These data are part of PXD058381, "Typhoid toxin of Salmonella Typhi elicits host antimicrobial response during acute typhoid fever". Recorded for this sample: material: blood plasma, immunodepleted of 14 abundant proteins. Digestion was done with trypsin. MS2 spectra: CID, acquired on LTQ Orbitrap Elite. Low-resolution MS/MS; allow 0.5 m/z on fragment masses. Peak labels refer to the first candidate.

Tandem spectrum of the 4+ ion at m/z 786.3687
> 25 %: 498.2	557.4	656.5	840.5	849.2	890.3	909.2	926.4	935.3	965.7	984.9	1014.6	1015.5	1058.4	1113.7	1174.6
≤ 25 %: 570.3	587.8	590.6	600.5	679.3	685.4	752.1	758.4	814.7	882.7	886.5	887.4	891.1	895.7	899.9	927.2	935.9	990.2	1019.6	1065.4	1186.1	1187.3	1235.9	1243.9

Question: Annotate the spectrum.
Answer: y(3) = 498.2 | y(5) = 656.5 | y(7) = 886.5 | y(8) = 1014.6 | y(9) = 1174.6 | y(9)^2 = 587.8 | y(14)^2 = 840.5 | y(15)^2 = 909.2 | y(16)^2 = 965.7 | b(17)^2 = 935.9 | b(18)^2 = 984.9 | b(19)^2 = 1065.4 | y(8) isotope = 1015.5

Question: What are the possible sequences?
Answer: {"(pyro)-QGYQLIEGNQVLHSFTAVC(cam)QDDGTWHR": 0.99}

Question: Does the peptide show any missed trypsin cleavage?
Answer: No missed sites.

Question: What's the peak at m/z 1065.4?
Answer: m/z 1065.4 corresponds to b(19)^2, i.e. the first 19 residues (QGYQLIEGNQVLHSFTAVC), charge 2+.